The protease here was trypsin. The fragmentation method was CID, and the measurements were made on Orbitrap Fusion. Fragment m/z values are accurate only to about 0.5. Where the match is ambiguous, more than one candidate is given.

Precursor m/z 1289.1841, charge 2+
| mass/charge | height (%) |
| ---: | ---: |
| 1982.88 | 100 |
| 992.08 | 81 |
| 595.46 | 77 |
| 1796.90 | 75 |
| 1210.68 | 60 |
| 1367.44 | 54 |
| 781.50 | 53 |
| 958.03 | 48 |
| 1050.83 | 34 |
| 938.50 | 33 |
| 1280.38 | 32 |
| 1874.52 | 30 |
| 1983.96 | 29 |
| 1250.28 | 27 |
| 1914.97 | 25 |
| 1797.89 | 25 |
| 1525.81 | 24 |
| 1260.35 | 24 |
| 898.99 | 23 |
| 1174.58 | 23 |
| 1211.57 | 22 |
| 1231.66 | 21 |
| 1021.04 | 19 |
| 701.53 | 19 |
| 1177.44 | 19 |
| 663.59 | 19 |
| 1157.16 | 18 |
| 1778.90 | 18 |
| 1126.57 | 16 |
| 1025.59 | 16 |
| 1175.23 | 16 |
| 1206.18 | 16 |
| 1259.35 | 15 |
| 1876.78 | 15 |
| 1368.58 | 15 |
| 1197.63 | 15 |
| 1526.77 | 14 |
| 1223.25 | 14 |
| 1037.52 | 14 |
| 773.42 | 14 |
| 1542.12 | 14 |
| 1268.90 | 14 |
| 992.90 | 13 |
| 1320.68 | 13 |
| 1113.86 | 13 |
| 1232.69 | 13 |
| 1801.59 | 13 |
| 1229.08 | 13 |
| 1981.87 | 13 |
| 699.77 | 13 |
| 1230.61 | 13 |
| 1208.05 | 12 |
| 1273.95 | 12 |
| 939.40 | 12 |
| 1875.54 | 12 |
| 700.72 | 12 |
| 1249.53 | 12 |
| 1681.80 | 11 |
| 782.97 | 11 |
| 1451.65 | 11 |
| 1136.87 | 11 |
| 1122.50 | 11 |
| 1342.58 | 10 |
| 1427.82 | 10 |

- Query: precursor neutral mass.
  Mass (neutral) 2576.354 Da, computed as (m/z − 1.00728) × 2.

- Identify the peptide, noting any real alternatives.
    [TMTpro]-TAADK[TMTpro]DRGEEDADGSK[TMTpro] [0.99]

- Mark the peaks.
  595.46 is y3; 781.50 is y5; 1025.59 is y7; 1211.57 is y9; 1914.97 is y12; 958.03 is y12++; 1050.83 is y14++; 1210.68 is b6; 1681.80 is b10; 1796.90 is b11; 898.99 is b11++; 1982.88 is b13; 992.08 is b13++; 1778.90 is b11-H2O; 1280.38 is precursor-H2O++; 1797.89 is b11 isotope; 1983.96 is b13 isotope

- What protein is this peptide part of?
  Eukaryotic translation initiation factor 4 gamma 1 (EIF4G1, Q04637), residues 741 to 756.

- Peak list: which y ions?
  y3, y5, y7, y9, y12 and y14.

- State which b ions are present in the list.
  b6, b10, b11 and b13.